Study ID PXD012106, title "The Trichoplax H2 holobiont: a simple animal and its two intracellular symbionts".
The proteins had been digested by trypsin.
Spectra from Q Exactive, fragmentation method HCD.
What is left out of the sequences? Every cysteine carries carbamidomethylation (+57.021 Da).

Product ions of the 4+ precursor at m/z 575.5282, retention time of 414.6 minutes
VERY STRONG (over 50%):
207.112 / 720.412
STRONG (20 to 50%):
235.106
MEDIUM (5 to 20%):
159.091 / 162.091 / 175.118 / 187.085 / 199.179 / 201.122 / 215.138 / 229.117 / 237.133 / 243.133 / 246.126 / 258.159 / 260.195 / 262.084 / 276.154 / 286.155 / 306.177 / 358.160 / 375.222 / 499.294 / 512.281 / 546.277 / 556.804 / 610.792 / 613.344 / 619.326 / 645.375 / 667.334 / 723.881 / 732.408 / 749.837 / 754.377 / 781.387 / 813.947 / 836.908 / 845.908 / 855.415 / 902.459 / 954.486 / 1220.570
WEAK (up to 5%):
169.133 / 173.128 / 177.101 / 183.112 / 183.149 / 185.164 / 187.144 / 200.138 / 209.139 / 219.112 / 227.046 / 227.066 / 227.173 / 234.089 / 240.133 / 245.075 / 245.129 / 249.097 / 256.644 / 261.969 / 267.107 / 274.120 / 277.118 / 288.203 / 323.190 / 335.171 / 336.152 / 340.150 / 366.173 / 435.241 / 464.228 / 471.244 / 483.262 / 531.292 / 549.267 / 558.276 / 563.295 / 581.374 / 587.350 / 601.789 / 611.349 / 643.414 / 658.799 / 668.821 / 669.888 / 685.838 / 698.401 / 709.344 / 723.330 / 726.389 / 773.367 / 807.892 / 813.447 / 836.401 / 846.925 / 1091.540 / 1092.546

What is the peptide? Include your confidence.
{"SFTCLEDLIEHVEDVHVEK": "almost certain, 99%"}

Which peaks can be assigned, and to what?
a2 (207.112), b2 (235.106), y9(2+) (546.277), y5(2+) (306.177), y13(2+) (781.387), y15(2+) (902.459), y4 (512.281), y14(2+) (845.908), y11(2+) (667.334), y8 (954.486), y3 (375.222), internal LED (358.160), y10 (1220.570), y7 (855.415), y2 (276.154), y10(2+) (610.792), y14-18(2+) (836.908), y12(2+) (723.881), y4(2+) (256.644), y10-18(2+) (601.789), y9 13C (1092.546), y6-17 (709.344), y9 (1091.540), y5 (611.349), b3 (336.152), internal LED-18 (340.150), internal EHV (366.173), internal LEDL (471.244)